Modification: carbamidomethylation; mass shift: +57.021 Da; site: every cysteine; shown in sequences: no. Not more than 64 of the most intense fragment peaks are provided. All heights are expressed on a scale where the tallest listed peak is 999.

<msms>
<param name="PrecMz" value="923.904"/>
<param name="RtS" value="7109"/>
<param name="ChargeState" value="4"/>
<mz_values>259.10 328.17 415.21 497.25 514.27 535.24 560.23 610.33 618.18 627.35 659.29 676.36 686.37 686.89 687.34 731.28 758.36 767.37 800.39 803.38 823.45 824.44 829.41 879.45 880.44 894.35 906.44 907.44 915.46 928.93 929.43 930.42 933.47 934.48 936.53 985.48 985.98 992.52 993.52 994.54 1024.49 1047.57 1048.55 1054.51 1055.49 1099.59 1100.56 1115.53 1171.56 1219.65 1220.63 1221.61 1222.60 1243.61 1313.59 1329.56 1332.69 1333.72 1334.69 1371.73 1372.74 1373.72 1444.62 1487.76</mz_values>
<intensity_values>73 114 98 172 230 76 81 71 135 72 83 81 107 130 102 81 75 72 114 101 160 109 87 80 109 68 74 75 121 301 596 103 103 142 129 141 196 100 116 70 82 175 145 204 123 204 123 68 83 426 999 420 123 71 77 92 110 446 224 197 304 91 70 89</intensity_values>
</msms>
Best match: CGENVVGEGTGCTAMDQVFHVDCFTCIICNNK (60%) / something unlisted (40%)
Precursor neutral mass: 3691.587 Da
Peak labels: 1329.56 -> y10 | 659.29 -> b6 | 535.24 -> y4 | 1444.62 -> y11

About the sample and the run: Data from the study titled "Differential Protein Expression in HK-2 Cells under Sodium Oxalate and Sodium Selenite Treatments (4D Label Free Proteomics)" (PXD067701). This sample is of Homo sapiens origin. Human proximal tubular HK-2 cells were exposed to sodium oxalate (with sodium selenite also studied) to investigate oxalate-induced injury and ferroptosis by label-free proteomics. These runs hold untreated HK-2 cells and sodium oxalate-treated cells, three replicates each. Experimental condition: strain: HK-2; material: cells. The protease here was trypsin. Setup: Q Exactive, HCD.